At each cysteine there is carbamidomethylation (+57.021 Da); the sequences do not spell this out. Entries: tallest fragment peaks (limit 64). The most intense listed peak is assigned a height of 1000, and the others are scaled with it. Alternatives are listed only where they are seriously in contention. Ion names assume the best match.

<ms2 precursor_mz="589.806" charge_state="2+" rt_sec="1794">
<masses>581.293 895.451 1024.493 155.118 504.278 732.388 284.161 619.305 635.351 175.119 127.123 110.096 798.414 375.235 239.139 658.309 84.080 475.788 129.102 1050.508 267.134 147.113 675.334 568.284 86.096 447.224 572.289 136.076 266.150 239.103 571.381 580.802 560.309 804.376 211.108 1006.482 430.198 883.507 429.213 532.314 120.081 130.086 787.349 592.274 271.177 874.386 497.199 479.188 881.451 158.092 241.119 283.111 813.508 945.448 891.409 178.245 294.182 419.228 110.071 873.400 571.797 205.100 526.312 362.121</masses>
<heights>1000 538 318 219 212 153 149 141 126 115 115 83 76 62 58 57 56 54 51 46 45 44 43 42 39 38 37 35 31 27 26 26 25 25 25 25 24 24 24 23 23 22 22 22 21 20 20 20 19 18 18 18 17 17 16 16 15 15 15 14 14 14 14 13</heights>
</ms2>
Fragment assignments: 175.119 y1, 375.235 y3, 504.278 y4, 619.305 y5, 732.388 y6, 895.451 y7, 1024.493 y8, 155.118 b1, 284.161 b2, 447.224 b3, 560.309 b4, 675.334 b5, 804.376 b6, 891.409 b7, 158.092 y1-NH3, 271.177 y2-NH3, 1006.482 y8-H2O, 266.150 b2-H2O, 267.134 b2-NH3, 429.213 b3-H2O, 430.198 b3-NH3, 658.309 b5-NH3, 787.349 b6-NH3, 873.400 b7-H2O, 874.386 b7-NH3, 127.123 a1, 419.228 a3, 532.314 a4, 580.802 parent-H2O 2+, 581.293 parent-NH3 2+, 84.080 imm K-NH3, 86.096 imm L/I, 136.076 imm Y
Best hit: [Delta:H(2)C(2)]-KEYIDESLR (confidence 0.90)
PTMs: an acetaldehyde adduct on the N-terminus
Calculated mass: 1177.5979 Da
Explained intensity: 78%
Backbone bonds with an ion: 8 of 8
Species: Prevotella intermedia
Measured neutral mass: 1177.597 Da
Stretches of unproven order: none

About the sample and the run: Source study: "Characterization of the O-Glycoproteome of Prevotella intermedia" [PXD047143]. The sample under study is from Prevotella intermedia ATCC 25611 = DSM 20706. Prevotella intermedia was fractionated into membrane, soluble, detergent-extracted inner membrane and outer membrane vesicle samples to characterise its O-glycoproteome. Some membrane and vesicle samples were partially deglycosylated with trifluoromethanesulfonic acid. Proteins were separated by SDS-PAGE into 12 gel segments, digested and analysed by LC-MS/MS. Experimental condition: strain: ATCC 25611. Proteins were digested with trypsin. Data were collected on Orbitrap Fusion Lumos.